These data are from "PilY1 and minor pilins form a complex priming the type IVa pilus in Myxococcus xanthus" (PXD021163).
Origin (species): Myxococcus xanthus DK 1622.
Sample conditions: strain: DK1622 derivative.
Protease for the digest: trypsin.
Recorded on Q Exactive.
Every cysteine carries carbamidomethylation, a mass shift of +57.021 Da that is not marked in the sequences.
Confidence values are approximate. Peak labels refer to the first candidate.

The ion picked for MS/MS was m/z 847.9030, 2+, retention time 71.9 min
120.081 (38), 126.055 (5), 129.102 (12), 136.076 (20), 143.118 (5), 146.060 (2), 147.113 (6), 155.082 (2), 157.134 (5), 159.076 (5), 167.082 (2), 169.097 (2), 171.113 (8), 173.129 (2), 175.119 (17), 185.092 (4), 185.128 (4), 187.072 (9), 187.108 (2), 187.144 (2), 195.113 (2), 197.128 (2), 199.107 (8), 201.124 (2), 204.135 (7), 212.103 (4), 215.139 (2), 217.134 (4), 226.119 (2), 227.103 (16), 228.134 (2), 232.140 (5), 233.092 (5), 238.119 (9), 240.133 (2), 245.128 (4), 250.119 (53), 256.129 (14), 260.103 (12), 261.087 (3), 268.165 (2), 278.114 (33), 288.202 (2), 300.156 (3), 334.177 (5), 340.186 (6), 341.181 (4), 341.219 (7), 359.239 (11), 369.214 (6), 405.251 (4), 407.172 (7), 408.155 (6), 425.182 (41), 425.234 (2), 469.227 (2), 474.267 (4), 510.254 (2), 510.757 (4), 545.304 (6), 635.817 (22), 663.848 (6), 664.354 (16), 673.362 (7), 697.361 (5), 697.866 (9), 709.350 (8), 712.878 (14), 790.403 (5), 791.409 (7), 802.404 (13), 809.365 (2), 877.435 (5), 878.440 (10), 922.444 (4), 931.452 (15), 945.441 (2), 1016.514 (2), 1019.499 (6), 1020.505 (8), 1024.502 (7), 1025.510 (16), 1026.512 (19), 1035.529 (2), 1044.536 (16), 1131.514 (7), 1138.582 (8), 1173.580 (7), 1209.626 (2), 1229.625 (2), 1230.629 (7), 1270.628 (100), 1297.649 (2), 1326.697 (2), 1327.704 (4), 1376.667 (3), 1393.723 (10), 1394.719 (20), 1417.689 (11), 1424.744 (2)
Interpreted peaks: y11 1270.628, a2 250.119, b3 425.182, Imm-F 120.081, b2 278.114, y11^2+ 635.817, Imm-Y 136.076, y9-18 1026.512, y1 175.119, y9 1044.536, int(PE) 227.103, y8 931.452, y7 802.404, b2-18 260.103, y3 359.239, y12 1417.689, int(AD) 187.072, y12^2+ 709.350, int(PE-28) 199.107, b3-18 407.172, y10 1173.580, y6 673.362, y5 545.304, int(PEL) 340.186, b3-17 408.155, int(AD-28) 159.076, int(AL-28) 157.134, int(FP) 245.128, y4 474.267, int(AL) 185.128, int(FP-28) 217.134, b2-17 261.087, int(DAL) 300.156, int(PELE) 469.227, y2 288.202
Top hit: NYFPELEEQADALR
Probability correct: 0.99
Elemental formula: C75H111N19O26 | Theoretical neutral mass: 1693.7948 Da | Intensity explained: 61% | Bond coverage: 12 of 13 | Source protein: DNA-binding protein (MXAN_4958, Q1D2K9) | Residues: 173-186 | Species: Myxococcus xanthus | Residues whose order the peaks leave open: N1-Y2